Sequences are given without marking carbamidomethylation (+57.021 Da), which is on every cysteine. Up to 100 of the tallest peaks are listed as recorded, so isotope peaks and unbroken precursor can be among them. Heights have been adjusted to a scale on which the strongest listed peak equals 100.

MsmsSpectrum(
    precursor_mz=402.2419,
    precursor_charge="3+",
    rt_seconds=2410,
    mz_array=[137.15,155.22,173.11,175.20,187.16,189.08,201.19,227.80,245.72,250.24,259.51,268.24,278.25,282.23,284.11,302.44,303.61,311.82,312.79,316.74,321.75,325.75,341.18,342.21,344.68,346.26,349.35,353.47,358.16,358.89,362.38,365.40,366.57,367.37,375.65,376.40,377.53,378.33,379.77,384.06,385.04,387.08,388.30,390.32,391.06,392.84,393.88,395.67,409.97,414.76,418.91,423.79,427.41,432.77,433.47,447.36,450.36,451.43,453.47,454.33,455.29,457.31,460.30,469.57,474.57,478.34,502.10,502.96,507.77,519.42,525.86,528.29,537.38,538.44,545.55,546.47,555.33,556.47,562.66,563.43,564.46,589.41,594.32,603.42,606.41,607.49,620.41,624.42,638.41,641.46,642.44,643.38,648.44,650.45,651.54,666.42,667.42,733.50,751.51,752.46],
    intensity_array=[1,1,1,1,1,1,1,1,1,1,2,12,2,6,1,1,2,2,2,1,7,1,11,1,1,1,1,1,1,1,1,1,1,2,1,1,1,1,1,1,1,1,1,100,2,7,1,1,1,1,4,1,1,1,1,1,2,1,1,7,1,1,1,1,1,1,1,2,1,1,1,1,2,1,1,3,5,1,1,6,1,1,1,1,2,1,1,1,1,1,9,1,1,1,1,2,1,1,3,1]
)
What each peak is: 341.18 [y3 +GEK[+8.0142]], 454.33 [y4 +I], 555.33 [y5 +T], 278.25 [y5++], 642.44 [y6 +S], 321.75 [y6++], 563.43 [b5], 282.23 [b5++], 751.51 [b7 +ST], 312.79 [y6-H2O++], 455.29 [y4 isotope], 556.47 [y5 isotope], 564.46 [b5 isotope], 643.38 [y6 isotope], 752.46 [b7 isotope]
What it could be: {"IK[+8.0142]EAISTIGEK[+8.0142]": "99%"}
Chemical formula: C40[13C]12H93N9[15N]4O18; Theoretical neutral mass: 1203.7046 Da; Bonds covered: 4 of 10; Protein's organism: Staphylococcus aureus; Observed mass: 1203.704 Da

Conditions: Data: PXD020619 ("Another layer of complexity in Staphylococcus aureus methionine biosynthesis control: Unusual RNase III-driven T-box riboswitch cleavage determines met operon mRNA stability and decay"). This sample is of Staphylococcus aureus subsp. aureus str. Newman origin. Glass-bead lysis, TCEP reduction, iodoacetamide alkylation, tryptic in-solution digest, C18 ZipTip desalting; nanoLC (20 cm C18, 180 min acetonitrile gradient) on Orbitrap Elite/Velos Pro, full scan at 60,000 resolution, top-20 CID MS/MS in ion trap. Digestion: trypsin. These are CID spectra. Fragments were measured at unit resolution, so match them within 0.5 m/z.